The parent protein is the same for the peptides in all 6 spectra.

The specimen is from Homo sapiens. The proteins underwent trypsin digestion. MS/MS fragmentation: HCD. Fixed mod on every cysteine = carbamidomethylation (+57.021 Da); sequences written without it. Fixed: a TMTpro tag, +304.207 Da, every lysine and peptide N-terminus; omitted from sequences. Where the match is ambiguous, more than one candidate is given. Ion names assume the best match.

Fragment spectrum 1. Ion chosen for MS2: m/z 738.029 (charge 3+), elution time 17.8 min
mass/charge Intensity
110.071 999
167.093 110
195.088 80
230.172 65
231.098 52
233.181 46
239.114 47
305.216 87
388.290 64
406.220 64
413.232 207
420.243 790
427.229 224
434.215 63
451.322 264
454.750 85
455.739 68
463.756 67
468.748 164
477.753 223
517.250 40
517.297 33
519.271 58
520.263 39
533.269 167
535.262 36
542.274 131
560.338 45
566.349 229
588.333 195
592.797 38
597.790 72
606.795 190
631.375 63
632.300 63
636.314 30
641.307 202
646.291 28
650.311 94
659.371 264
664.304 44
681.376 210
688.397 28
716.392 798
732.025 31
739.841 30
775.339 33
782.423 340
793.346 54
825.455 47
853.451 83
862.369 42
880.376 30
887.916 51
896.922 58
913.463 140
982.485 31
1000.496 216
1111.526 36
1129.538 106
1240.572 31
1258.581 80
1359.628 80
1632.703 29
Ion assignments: 110.071 = imm H; 716.392 = b5; 420.243 = b1; 782.423 = y4; 451.322 = y1; 659.371 = b4; 566.349 = y2; 427.229 = b6++; 477.753 = b7++; 1000.496 = y6; 681.376 = y3; 641.307 = b10-H2O++; 588.333 = b3; 606.795 = b9++; 533.269 = b8-H2O++; 468.748 = b7-H2O++; 913.463 = y5; 542.274 = b8++; 167.093 = internal GH-CO; 1129.538 = y7; 650.311 = b10++; 305.216 = whole tag; 853.451 = b6; 1258.581 = y8; 195.088 = internal GH; 1359.628 = y9; 597.790 = b9-H2O++; 434.215 = internal PAAGH; 631.375 = a4; 896.922 = y14++; 231.098 = internal TE; 887.916 = y14-H2O++; 825.455 = a6; 239.114 = internal HT; 560.338 = a3; 1111.526 = y7-H2O; 535.262 = internal PAAGHT; 517.297 = b2; 982.485 = y6-H2O; 732.025 = precursor-H2O+++; 1240.572 = y8-H2O; 739.841 = y10-H2O++; 688.397 = a5
Proposed peptides:
1) DPAAGHTEESMTDDK - 0.99

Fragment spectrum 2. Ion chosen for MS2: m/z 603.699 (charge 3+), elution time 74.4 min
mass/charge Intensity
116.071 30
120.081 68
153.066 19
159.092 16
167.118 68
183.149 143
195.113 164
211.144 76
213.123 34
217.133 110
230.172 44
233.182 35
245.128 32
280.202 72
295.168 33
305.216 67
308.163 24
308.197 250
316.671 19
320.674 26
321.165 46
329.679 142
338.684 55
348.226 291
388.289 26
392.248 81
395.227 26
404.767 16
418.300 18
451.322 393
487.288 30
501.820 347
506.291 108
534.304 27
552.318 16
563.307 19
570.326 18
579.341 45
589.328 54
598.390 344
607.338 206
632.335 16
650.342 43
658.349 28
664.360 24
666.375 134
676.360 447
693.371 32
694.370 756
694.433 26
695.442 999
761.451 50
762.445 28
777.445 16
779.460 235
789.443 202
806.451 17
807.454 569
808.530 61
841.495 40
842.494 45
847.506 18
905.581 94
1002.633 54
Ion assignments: 695.442 = y3; 694.370 = b4; 807.454 = b5; 676.360 = b4-H2O; 451.322 = y1; 501.820 = y6++; 598.390 = y2; 348.226 = y3++; 308.197 = internal LPP; 779.460 = a5; 607.338 = b3; 789.443 = b5-H2O; 195.113 = internal PP; 183.149 = internal LP-CO; 666.375 = a4; 217.133 = internal PF-CO; 506.291 = b2; 905.581 = y5; 392.248 = b1; 211.144 = internal LP; 167.118 = internal PP-CO; 120.081 = imm F; 305.216 = whole tag; 808.530 = y4; 1002.633 = y6; 589.328 = b3-H2O; 579.341 = a3; 245.128 = internal PF; 395.227 = internal SLPP; 404.767 = y4++; 552.318 = internal PPLPF
Proposed peptides:
1) SNTSLPPLPFK - 0.99

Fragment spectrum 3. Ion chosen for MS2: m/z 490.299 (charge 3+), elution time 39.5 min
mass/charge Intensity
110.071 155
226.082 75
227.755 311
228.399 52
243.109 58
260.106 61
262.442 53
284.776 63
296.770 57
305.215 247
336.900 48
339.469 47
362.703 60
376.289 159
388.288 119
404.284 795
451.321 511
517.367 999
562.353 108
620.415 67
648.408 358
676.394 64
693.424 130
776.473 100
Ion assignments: 517.367 = b2; 404.284 = b1; 451.321 = y1; 648.408 = b3; 305.215 = whole tag; 376.289 = a1; 693.424 = y3; 562.353 = y2-NH3; 776.473 = b4; 620.415 = a3; 676.394 = y3-NH3; 260.106 = internal MQ; 243.109 = internal QN
Proposed peptides:
1) VLMQNQK - 0.95

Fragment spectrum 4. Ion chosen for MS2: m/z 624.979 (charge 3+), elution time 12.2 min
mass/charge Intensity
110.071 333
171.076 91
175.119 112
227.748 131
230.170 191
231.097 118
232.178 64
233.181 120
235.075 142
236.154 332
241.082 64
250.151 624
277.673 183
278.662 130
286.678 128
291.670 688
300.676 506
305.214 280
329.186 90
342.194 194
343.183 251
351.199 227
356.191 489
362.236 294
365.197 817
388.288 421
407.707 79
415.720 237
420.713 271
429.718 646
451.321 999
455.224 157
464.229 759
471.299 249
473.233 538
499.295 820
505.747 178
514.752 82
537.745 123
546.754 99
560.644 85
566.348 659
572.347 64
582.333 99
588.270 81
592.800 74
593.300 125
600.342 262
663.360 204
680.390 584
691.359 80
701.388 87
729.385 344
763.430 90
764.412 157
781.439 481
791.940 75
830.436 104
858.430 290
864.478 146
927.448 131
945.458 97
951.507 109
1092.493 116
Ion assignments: 451.321 = y1; 499.295 = b2; 365.197 = b4++; 464.229 = b6-H2O++; 291.670 = b3-H2O++; 566.348 = y2; 429.718 = b5++; 250.151 = b2++; 680.390 = y3; 473.233 = b6++; 300.676 = b3++; 356.191 = b4-H2O++; 781.439 = y4; 729.385 = b4; 110.071 = imm H; 362.236 = b1; 858.430 = b5; 305.214 = whole tag; 420.713 = b5-H2O++; 600.342 = b3; 471.299 = a2; 663.360 = y3-NH3; 764.412 = y4-NH3; 864.478 = y5-CH4SO; 235.075 = internal SM(ox); 927.448 = b6-H2O; 537.745 = b7-H2O++; 231.097 = internal TE; 1092.493 = b7; 951.507 = y6-CH4SO; 830.436 = a5; 582.333 = b3-H2O; 546.754 = b7++; 945.458 = b6; 763.430 = y4-H2O; 701.388 = a4; 588.270 = b8-H2O++; 572.347 = a3
Proposed peptides:
1) GHTEESM(ox)TNDK - 0.99

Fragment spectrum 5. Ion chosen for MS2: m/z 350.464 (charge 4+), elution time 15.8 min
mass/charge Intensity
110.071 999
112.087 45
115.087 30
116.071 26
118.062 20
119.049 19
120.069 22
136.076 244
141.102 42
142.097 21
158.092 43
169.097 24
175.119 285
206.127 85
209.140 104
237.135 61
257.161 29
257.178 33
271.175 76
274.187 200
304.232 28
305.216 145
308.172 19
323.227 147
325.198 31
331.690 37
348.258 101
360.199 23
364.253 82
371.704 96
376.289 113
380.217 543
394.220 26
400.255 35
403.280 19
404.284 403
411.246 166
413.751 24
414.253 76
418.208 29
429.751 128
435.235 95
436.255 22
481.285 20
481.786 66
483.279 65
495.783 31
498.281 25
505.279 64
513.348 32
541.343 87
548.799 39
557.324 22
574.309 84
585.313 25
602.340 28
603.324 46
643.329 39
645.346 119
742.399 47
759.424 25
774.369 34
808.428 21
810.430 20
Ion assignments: 110.071 = imm H; 380.217 = y6++; 404.284 = b1; 175.119 = y1; 136.076 = imm Y; 305.216 = whole tag; 429.751 = y7++; 645.346 = y5-NH3; 376.289 = a1; 209.140 = internal HV-CO; 371.704 = y6-NH3++; 435.235 = y3; 541.343 = b2; 574.309 = y4-NH3; 271.175 = b2++; 237.135 = internal HV; 742.399 = y6-NH3; 112.087 = imm R-NH3; 158.092 = y1-NH3; 141.102 = internal PA-CO; 331.690 = y5++; 513.348 = a2; 325.198 = internal PAR; 418.208 = y3-NH3; 498.281 = y8++; 759.424 = y6; 585.313 = internal PARPY; 169.097 = internal PA
Proposed peptides:
1) VHVPARPYR - 0.99

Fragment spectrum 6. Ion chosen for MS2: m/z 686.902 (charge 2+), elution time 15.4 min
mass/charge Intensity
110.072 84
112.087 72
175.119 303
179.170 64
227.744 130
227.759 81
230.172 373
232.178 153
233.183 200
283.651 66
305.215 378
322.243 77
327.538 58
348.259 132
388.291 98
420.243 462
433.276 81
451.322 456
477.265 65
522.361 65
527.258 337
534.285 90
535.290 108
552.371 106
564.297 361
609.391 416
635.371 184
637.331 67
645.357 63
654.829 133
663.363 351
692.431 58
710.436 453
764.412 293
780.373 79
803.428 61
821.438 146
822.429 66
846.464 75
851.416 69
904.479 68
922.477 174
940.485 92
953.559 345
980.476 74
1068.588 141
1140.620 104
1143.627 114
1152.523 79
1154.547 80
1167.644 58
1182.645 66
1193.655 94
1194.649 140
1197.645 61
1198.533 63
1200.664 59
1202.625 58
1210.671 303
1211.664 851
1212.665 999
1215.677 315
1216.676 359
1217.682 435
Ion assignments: 420.243 = b1; 451.322 = y1; 710.436 = y4; 609.391 = y3; 305.215 = whole tag; 564.297 = b3; 663.363 = b4; 953.559 = y7; 764.412 = b5; 635.371 = a4; 922.477 = b7; 821.438 = b6; 552.371 = y2; 904.479 = b7-H2O; 477.265 = b2; 645.357 = b4-H2O; 803.428 = b6-H2O; 692.431 = y4-H2O
Proposed peptides:
1) DGSVTGTK - 0.99

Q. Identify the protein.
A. Proliferation marker protein Ki-67 (MKI67, P46013).